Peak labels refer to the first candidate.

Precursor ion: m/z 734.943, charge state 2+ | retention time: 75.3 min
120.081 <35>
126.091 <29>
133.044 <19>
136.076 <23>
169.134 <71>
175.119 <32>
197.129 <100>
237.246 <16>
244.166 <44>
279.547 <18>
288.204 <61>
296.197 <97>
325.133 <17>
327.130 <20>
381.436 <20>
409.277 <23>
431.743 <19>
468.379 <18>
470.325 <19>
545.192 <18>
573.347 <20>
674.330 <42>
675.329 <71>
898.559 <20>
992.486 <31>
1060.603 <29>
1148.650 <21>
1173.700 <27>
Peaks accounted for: 136.08 = imm(Y), 169.13 = a2, 197.13 = b2, 244.17 = y2, 296.20 = b3, 409.28 = b4, 1060.60 = y10
Possible sequences:
  PVVIYSSPGVILPK (85%)
Molecular formula: C71H117N15O18
Theoretical neutral mass: 1467.8701 Da
Share of listed intensity explained: 40%
Bonds covered: 4 of 13
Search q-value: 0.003
Protein match: Carnitine O-acetyltransferase (Crat, P47934)
Organism: Mus musculus
Precursor neutral mass: 1467.871 Da
Peptide ends: one end was not made by the enzyme
Residues the ladder does not order: P1-V2, Y5-L12, P13-K14

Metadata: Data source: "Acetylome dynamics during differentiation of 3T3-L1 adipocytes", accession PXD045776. The biological source of the sample is Mus musculus. Recorded for this sample: strain: 3T3-L1; material: differentiating adipocyte cells; extract: acetyl-lysine peptide immunoaffinity enrichment. Digestion enzyme: trypsin. Mass spectrometer: Q Exactive HF.